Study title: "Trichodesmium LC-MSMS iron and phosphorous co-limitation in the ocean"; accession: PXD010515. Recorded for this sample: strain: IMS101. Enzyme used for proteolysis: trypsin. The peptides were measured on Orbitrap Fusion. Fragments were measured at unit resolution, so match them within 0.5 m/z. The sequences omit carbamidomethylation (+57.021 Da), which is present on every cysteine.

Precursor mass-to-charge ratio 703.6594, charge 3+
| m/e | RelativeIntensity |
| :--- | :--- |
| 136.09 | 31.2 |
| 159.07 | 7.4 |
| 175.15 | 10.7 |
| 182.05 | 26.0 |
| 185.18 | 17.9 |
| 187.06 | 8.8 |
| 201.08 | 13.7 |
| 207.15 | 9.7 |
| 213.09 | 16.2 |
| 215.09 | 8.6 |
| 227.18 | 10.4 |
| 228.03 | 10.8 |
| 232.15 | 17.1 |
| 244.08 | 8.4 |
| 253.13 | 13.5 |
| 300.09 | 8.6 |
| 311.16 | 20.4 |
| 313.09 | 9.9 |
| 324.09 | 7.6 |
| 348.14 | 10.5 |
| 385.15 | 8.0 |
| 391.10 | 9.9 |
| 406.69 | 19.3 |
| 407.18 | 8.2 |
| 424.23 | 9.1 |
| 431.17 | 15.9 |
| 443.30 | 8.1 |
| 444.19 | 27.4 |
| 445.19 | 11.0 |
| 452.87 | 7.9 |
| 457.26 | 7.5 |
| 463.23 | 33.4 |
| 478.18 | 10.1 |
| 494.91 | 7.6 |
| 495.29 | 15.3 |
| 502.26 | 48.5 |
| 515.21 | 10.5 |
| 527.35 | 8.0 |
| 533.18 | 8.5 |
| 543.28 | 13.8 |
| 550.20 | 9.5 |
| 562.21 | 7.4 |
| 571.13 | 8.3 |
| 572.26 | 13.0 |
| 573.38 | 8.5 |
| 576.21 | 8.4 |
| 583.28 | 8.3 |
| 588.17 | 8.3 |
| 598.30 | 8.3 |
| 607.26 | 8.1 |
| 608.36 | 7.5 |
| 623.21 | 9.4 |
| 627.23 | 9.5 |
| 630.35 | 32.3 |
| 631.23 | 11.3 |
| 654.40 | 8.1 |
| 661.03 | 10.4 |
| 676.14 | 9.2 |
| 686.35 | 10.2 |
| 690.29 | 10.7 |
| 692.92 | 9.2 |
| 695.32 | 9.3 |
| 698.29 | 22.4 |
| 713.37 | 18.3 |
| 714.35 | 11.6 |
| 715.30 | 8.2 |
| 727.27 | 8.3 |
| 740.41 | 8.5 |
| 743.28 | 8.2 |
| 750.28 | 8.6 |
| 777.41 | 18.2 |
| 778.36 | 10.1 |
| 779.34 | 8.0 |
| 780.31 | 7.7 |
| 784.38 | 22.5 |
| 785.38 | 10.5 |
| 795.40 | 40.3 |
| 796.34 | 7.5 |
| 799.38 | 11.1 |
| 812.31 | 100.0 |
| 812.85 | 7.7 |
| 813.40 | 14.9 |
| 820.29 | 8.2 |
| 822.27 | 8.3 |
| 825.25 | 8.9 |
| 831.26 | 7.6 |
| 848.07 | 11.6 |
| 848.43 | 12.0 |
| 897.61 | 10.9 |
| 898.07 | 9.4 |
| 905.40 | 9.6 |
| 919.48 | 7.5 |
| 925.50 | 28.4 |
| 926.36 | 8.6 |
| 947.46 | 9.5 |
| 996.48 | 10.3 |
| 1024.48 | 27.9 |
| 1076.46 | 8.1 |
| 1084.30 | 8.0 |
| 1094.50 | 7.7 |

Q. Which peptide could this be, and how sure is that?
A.
#1 NEM(ox)SQSYLEYAM(ox)SVIVGR [high, 99%]

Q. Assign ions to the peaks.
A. Y immonium 136.09; y1 175.15; y2-NH3 215.09; y2 232.15; b2 244.08; b3 391.10; y4 444.19; y4 iso1 445.19; b4 478.18; y5 543.28; b5-H2O 588.17; y11^2+ 627.23; y6 630.35; b6-NH3 676.14; b12^2+ 740.41; y7 777.41; y7 iso1 778.36; y8 848.43